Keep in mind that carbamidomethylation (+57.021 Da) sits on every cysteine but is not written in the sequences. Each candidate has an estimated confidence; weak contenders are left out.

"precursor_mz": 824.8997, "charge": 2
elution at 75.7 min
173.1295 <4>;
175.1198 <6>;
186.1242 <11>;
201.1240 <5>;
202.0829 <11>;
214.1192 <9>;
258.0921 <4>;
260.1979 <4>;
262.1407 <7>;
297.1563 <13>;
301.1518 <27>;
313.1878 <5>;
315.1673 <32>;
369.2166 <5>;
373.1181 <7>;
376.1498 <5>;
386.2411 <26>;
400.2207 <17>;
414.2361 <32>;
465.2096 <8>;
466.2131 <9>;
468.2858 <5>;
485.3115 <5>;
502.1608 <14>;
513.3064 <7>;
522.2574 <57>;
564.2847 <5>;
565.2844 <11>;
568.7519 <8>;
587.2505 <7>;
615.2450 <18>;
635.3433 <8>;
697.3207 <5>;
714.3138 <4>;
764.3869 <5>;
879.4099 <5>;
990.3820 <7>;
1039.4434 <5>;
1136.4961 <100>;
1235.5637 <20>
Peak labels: 1136.4961 y9; 522.2574 y4; 315.1673 b3; 414.2361 b4; 301.1518 internal-SNV; 386.2411 a4; 1235.5637 y10; 615.2450 internal-PCDEL; 400.2207 internal-SNVV; 502.1608 internal-PCDE; 297.1563 b3-H2O; 202.0829 internal-SN; 186.1242 internal-NV-CO; 214.1192 internal-NV; 568.7519 y9++; 635.3433 y5; 513.3064 b5; 373.1181 internal-PCD; 262.1407 y2; 201.1240 b2; 376.1498 internal-PYD; 1039.4434 y8; 485.3115 a5; 313.1878 internal-NVV; 764.3869 y6; 879.4099 y7; 258.0921 internal-PC; 173.1295 a2
Peptide matches:
1. ISNVVPCDELPYDK | very strong
Modified residues: only the fixed ones
Molecular formula: C72H113N17O25S
From protein: Coatomer subunit gamma (copg1, Q9NKX3)
Location: 680-693
Neutral mass: 1647.785 Da

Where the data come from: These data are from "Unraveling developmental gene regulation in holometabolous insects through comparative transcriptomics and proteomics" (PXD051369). Sample from Bombyx mori. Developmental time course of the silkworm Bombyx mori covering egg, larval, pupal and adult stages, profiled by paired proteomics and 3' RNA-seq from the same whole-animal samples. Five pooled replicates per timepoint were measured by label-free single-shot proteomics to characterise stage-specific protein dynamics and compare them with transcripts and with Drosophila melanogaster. The sample: material: whole animal; time: pupa, day 3 post-pupation; stage: pupa. Digestion protease: trypsin. Spectra were recorded on Orbitrap Exploris 480 using HCD fragmentation.